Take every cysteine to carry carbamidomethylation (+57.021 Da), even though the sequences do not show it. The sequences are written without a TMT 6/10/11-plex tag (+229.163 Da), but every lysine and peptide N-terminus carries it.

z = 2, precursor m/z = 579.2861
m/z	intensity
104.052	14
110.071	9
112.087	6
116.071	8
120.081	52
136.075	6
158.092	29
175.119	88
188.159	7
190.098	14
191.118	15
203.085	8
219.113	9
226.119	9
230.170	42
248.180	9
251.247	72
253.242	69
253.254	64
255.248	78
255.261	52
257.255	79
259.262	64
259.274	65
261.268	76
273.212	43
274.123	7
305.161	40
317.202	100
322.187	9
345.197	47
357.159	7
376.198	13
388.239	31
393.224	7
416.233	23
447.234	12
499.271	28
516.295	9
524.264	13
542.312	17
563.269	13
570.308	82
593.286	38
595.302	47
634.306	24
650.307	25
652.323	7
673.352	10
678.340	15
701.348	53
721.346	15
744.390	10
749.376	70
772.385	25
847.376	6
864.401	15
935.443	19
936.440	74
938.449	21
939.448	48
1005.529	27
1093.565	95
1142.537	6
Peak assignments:
- 317.202: a1
- 175.119: y1
- 570.308: b4-CH4SO
- 749.376: y7-CH4SO
- 701.348: b5-CH4SO
- 120.081: Imm-F
- 595.302: y5
- 345.197: b1
- 230.170: whole tag
- 305.161: y2-NH3
- 388.239: a2
- 158.092: y1-NH3
- 499.271: b3-CH4SO
- 772.385: b6-CH4SO
- 634.306: b4
- 416.233: b2
- 678.340: y6-CH4SO
- 104.052: Imm-M
- 524.264: y4
- 376.198: y3-NH3
- 563.269: b3
- 322.187: y2
- 393.224: y3
- 274.123: internal AMA
- 112.087: Imm-R-NH3
Top hit: DAM[Oxidation]AMAFR
Posterior probability: 99%
Mass error: +0.4 ppm | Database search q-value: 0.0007 | Measured neutral mass: 1156.558 Da | Order not shown by the fragments: none

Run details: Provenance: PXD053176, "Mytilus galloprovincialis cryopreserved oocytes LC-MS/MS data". organism=Mytilus galloprovincialis. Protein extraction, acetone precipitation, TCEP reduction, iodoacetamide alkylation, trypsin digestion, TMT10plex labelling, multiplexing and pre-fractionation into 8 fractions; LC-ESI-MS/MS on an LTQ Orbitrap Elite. Recorded for this sample: material: oocytes; multiplexed conditions: seawater control, DMSO 1.5 M, ethylene glycol 1.5 M, each cryoprotectant with flash freezing or monitored slow freezing; fraction: 5. Protease used: trypsin. The measurements were made on LTQ Orbitrap Elite.